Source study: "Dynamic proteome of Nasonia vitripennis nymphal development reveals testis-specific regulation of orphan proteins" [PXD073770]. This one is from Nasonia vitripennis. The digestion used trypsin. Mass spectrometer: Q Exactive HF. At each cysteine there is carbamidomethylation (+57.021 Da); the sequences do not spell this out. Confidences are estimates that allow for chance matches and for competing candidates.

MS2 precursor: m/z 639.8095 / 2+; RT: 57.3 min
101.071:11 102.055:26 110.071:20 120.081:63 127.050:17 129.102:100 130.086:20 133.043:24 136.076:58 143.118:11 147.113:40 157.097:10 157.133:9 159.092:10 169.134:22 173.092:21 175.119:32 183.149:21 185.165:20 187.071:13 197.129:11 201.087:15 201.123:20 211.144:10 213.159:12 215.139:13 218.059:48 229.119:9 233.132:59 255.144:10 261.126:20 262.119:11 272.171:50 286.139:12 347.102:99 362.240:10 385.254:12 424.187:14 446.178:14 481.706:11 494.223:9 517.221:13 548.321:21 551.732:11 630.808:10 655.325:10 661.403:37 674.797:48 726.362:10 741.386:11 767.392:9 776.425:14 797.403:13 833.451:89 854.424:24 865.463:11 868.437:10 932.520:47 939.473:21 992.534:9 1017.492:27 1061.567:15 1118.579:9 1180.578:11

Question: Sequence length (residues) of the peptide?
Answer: Peptide length = 11 residues.

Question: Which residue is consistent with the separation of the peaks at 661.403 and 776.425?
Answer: Gap: 115.022 | Match: aspartate (D) | Residue mass: 115.027

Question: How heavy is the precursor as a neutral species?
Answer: Multiplying (m/z − 1.00728) by 2 gives a neutral mass of 1277.604 Da.

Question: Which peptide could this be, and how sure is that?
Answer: CGEVGDIYIPR
Confidence: secure
Close rivals: n/a

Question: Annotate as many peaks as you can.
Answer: immonium E 102.055 | a1 133.043 | immonium Y 136.076 | y1 175.119 | b2 218.059 | y2-NH3 255.144 | y2 272.171 | internal-GEV 286.139 | b3 347.102 | y3 385.254 | y4 548.321 | p-H2O^2 630.808 | y5 661.403 | y6 776.425 | y7 833.451 | y8 932.520 | y9 1061.567 | y10 1118.579

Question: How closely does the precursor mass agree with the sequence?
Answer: The calculated m/z is 639.8110, so the error is -2.3 ppm.

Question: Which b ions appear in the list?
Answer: b2 and b3.

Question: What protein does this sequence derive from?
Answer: Serine/arginine-rich splicing factor 2 (A0A7M7PZR9), residues 37 to 47.

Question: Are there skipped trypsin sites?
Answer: Zero missed sites.